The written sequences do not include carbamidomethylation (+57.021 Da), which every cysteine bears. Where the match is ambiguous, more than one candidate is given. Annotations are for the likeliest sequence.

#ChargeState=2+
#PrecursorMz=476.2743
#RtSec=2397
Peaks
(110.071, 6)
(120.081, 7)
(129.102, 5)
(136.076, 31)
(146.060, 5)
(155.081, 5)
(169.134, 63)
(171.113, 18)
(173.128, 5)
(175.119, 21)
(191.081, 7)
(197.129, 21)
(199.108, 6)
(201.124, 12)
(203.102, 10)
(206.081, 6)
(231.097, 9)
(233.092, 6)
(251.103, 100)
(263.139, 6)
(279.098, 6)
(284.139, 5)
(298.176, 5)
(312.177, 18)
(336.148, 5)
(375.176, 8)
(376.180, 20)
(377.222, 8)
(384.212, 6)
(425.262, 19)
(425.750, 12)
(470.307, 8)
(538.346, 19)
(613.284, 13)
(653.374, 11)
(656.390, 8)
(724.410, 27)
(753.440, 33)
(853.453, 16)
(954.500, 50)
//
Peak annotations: 175.119 -> y1 +R, 470.307 -> y4 +VVP, 656.390 -> y5 +W, 753.440 -> y6 +P, 377.222 -> y6++, 425.750 -> y7++ +P, 199.108 -> b2 +TP, 171.113 -> a2
Putative IDs:
1. TPPWVVPR (prob. 0.99)
Mods: none | Molecular formula: C46H70N12O10 | Monoisotopic mass: 950.5338 Da | Bonds covered: 5 of 7 | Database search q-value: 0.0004 | Source protein: Baeyer-Villiger monooxygenase (Rv3049c, I6Y2E2)

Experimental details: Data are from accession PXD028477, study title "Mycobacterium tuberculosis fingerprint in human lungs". The study's record names Homo sapiens and Mycobacterium tuberculosis H37Rv. Proteins were digested with trypsin. Tandem mass spectra were obtained on Q Exactive HF-X.